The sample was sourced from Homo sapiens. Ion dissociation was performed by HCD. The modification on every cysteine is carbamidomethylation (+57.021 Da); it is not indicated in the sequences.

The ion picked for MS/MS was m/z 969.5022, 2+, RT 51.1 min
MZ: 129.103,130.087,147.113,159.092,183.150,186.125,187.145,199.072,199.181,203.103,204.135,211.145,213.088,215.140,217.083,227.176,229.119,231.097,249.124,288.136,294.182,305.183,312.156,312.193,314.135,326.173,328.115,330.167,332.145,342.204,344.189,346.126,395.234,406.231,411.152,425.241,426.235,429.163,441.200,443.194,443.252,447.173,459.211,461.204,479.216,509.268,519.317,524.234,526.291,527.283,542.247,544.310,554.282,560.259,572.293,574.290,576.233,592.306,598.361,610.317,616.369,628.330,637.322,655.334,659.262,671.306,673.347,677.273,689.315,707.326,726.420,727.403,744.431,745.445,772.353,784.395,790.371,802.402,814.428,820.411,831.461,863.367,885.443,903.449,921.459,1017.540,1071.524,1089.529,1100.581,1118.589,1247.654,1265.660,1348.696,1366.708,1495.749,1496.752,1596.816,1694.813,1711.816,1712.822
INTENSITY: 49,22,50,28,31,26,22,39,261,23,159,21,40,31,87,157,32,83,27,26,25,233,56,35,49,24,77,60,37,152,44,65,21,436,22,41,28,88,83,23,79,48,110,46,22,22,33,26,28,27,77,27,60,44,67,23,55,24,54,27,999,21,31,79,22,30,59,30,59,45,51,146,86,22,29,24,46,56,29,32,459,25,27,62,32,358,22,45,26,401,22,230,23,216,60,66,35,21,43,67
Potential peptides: {"ILDTETFTWSQPITTGK": "almost certain, 99%"}
Modified residues: none
Chemical formula: C88H136N20O29
Theoretical neutral mass: 1936.9782 Da
Organism: Homo sapiens
Observed mass: 1936.990 Da
Residues the ladder does not order: none
Identified fragments: y1-H2O (129.103) | y1-NH3 (130.087) | y1 (147.113) | immonium W (159.092) | int PI-CO (183.150) | y2-H2O (186.125) | int IT-CO (187.145) | int DT-H2O (199.072) | a2 (199.181) | int TT (203.103) | y2 (204.135) | int PI (211.145) | int TE-H2O (213.088) | int IT (215.140) | int DT (217.083) | b2 (227.176) | int LD (229.119) | int TE (231.097) | int TF (249.124) | int TW (288.136) | int PIT-H2O (294.182) | y3 (305.183) | int LDT-H2O (312.156) | int PIT (312.193) | int TET-H2O (314.135) | int DTE-H2O (328.115) | int LDT (330.167) | int TET (332.145) | b3 (342.204) | int DTE (346.126) | y4 (406.231) | b4-H2O (425.241) | int SQPI (426.235) | b4 (443.252) | int DTET (447.173) | int LDTE (459.211) | int TETF (479.216) | y5 (519.317) | b5-H2O (554.282) | b5 (572.293) | y6-H2O (598.361) | y6 (616.369) | b6-H2O (655.334) | b6 (673.347) | y7-H2O (726.420) | y7-NH3 (727.403) | y7 (744.431) | b7-H2O (802.402) | y8-NH3 (814.428) | b7 (820.411) | y8 (831.461) | b8-H2O (903.449) | b8 (921.459) | y9 (1017.540) | b9-H2O (1089.529) | y10-H2O (1100.581) | y10 (1118.589) | y11-H2O (1247.654) | y11 (1265.660) | y12-H2O (1348.696) | y12 (1366.708) | y13 (1495.749) | y13 13C (1496.752) | y15 (1711.816) | y15 13C (1712.822)